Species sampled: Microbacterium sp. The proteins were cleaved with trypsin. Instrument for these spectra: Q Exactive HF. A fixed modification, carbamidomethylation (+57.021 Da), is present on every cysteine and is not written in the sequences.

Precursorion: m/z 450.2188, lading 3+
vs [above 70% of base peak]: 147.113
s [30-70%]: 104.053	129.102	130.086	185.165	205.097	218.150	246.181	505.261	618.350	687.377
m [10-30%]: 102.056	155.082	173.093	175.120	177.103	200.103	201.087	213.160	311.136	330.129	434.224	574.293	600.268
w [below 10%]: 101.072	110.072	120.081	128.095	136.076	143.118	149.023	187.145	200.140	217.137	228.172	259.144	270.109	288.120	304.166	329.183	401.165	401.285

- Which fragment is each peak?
  y1+ +K 147.113; y2+ +A 218.150; y4+ +SE 434.224; y5+ +A 505.261; y6+ +I 618.350; b2+ +AE 201.087; b3+ +E 330.129; b4+ +A 401.165; b6+ +QA 600.268; y1-H2O+ 129.102; y1-NH3+ 130.086; y2-H2O+ 200.140; y3-H2O+ 329.183; a2+ 173.093; int(AQ) 200.103; int(ASE-H2O) 270.109; int(ASE) 288.120; Q immonium 101.072; E immonium 102.056; M immonium 104.053

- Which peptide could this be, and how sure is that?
  AEEAQAMIASEAK
Certainty: 99%
Other contenders: none found

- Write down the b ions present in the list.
  b2, b3, b4 and b6.

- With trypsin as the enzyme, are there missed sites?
  Zero missed sites.

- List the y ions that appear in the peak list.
  y1, y2, y4, y5 and y6.